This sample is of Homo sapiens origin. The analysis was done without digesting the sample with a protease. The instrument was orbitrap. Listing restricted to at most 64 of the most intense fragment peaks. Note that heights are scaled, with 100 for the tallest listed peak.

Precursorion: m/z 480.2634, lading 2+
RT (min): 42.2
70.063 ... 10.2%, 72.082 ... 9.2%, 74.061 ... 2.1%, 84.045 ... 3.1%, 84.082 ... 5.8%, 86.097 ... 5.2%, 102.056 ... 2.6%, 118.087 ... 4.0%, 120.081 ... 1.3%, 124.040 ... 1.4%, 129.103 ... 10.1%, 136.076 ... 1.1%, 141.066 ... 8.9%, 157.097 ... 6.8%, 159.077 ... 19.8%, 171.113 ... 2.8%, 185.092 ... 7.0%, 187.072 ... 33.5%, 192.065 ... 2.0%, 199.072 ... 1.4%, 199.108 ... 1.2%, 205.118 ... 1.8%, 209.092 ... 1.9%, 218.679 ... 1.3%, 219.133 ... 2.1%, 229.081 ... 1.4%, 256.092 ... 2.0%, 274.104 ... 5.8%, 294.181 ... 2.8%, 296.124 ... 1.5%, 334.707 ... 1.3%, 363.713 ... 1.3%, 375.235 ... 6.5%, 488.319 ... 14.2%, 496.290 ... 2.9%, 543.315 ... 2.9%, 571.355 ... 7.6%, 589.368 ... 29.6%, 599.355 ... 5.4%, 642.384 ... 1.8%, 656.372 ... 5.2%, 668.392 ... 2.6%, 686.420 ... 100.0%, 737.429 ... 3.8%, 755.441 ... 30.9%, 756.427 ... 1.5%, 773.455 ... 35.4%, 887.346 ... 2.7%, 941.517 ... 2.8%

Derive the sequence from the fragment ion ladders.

The neutral mass calculated from the precursor m/z 480.2634 and charge 2+ is 958.512 Da.

The y ions, taken from the C-terminus, build up from water plus a proton (19.018):
y1 118.087: +99.069 = V
y2 219.133: +101.046 = T
y3 375.235: +156.102 = R
y4 488.319: +113.084 = L/I
y5 589.368: +101.049 = T
y6 686.420: +97.052 = P
y7 773.455: +87.035 = S
Subtract the last y ion from the whole peptide (MH+): 186.06 = a gap that fits W, or A + D, or E + G (order open)

b ions: N-terminus first, starting mass one proton (1.007):
b? 187.072: +186.065 = a gap that fits W, or A + D, or E + G (order open)
b? 274.104: +87.032 = S

Result: <186.065>SPTLRTV, incomplete where a mass is shown. Leu and Ile weigh the same, so both are written L.

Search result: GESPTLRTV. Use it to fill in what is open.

186.065: GE, 186.064 by calculation
The whole peptide comes to 958.508 Da, against 958.512 measured.

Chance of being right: 99%
Explained peaks:
m/z 70.063: imm P
m/z 72.082: imm V
m/z 74.061: imm T
m/z 84.045: imm E-H2O
m/z 86.097: imm L/I
m/z 102.056: imm E
m/z 118.087: y1
m/z 157.097: SP-CO internal
m/z 159.077: a2
m/z 171.113: PT-CO internal
m/z 185.092: SP internal
m/z 187.072: b2
m/z 199.108: PT internal
m/z 219.133: y2
m/z 256.092: b3-H2O
m/z 274.104: b3
m/z 334.707: y6-H2O^2+
m/z 375.235: y3
m/z 488.319: y4
m/z 571.355: y5-H2O
m/z 589.368: y5
m/z 686.420: y6
m/z 755.441: y7-H2O
m/z 756.427: y7-NH3
m/z 773.455: y7